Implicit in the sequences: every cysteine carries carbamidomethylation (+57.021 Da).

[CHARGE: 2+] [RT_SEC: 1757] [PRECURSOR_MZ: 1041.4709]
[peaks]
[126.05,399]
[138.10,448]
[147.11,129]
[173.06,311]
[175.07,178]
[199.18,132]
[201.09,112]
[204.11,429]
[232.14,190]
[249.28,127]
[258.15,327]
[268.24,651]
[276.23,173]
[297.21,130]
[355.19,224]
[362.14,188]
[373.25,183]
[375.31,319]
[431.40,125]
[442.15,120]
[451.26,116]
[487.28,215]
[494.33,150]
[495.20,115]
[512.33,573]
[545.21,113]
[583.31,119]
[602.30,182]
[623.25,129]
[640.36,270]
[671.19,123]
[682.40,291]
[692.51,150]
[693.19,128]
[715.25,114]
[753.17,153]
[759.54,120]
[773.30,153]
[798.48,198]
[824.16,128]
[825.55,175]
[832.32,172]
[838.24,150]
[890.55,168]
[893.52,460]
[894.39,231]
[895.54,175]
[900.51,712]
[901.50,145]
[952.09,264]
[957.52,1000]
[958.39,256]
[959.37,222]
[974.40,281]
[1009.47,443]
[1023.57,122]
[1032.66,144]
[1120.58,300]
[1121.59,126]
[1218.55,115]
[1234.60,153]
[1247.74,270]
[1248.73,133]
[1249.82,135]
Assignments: 147.11 is y1 | 276.23 is y2 | 375.31 is y3 | 512.33 is y4 | 640.36 is y5 | 900.51 is y7 | 957.52 is y8 | 1120.58 is y9 | 1234.60 is y10 | 798.48 is y13++ | 173.06 is b2 | 373.25 is b4 | 487.28 is b5 | 494.33 is y4-H2O | 268.24 is b3-H2O | 355.19 is b4-H2O | 258.15 is a3 | 1032.66 is precursor-H2O++ | 901.50 is y7 13C | 958.39 is y8 13C | 1121.59 is y9 13C
Ranking:
* ATISNCSNNYGPYQHVEK | 99%
Modifications: only the fixed ones
Molecular formula: C88H132N26O31S
Theoretical neutral mass: 2080.9273 Da
Error: -0.0 ppm
Intensity explained: 44%
Cleavages seen: 12 of 17
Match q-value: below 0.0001
Organism: Mycolicibacterium smegmatis

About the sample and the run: The material is from Mycolicibacterium smegmatis. Sample details: material: whole cells; medium: Middlebrook 7H9; time: mid-exponential phase (OD600 0.8); genotype: wild type. Enzyme used for proteolysis: trypsin. Measured on Orbitrap Fusion. Low-resolution MS/MS; allow 0.5 m/z on fragment masses.